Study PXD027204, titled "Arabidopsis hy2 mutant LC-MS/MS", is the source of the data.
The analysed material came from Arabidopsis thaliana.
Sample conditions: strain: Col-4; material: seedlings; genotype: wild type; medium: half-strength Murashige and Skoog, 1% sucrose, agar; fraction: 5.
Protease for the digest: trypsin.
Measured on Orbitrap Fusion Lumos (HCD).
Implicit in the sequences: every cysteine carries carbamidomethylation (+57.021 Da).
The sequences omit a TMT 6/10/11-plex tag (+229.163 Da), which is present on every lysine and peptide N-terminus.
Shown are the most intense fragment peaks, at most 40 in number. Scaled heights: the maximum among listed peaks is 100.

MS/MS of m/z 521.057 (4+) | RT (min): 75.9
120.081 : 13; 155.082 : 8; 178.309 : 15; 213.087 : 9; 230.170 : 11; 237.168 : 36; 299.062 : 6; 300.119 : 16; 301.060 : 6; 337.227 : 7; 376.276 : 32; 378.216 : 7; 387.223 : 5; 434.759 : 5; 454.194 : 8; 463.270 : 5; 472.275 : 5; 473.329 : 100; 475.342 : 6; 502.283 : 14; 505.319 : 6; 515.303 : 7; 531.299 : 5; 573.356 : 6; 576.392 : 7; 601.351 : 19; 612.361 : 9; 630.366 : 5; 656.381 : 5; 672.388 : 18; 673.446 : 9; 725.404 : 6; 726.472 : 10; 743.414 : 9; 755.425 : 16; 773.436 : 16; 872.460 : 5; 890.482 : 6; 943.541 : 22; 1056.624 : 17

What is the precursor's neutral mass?
With 1.00728 as the proton mass, (m/z − 1.00728) × 4 = 2080.199 Da.

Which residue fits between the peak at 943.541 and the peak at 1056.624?
Gap 113.083: leucine or isoleucine (L/I), residue mass 113.084.

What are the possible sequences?
* AGSGVATLGLPDSPGVPK - 99%

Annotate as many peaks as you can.
376.276 -> y1 +K | 473.329 -> y2 +P | 237.168 -> y2^2 | 726.472 -> y5 +PGV | 502.283 -> b4 | 601.351 -> b5 +V | 672.388 -> b6 +A | 773.436 -> b7 +T | 943.541 -> b9 +LG | 1056.624 -> b10 +L | 755.425 -> b7-18 | 573.356 -> a5 | 155.082 -> internal-PG | 213.087 -> internal-PD | 300.119 -> internal-PDS | 454.194 -> internal-PDSPG | 230.170 -> whole tag

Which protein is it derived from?
Glutamate-1-semialdehyde 2,1-aminomutase 1, chloroplastic (GSA1, P42799), residues 202 to 219 (shared; other genes: 4).